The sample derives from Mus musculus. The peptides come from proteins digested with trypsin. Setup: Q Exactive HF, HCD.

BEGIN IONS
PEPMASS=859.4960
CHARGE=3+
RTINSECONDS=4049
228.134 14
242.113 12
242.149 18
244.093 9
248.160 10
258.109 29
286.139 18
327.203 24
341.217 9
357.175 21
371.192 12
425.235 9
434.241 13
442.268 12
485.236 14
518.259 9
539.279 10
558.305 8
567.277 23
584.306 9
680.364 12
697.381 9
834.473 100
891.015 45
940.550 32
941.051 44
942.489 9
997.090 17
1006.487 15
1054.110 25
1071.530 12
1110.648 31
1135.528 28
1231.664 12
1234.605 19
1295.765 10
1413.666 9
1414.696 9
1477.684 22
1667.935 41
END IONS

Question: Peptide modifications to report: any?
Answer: Modifications to report: none.

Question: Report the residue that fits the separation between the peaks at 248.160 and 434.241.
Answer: The interval measures 186.081 and matches tryptophan (W), residue mass 186.079.

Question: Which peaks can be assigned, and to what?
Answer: y2 = 248.160 | y3 = 434.241 | y9 = 1110.648 | y11 = 1295.765 | y14 = 1667.935 | y14++ = 834.473 | y15++ = 891.015 | y16++ = 940.550 | y17++ = 997.090 | y18++ = 1054.110 | b3 = 286.139 | b4 = 357.175 | b6 = 584.306 | b7 = 697.381 | b6-NH3 = 567.277 | b7-NH3 = 680.364 | int. LN = 228.134 | int. GEA = 258.109 | int. NLV = 327.203 | int. LNL = 341.217 | int. GEAL = 371.192 | int. PFQGK = 558.305 | y16++ iso1 = 941.051

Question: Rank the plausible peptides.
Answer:
#1 VGEALNLVIPFQGKPRPQVVWTK	99%

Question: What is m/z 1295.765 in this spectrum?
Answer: The signal at m/z 1295.765 is annotated y11: the last 11 residues (GKPRPQVVWTK), charge 1+.

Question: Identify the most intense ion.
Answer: The ion y14++ gives the peak at m/z 834.473; it corresponds to the last 14 residues (PFQGKPRPQVVWTK), charge 2+.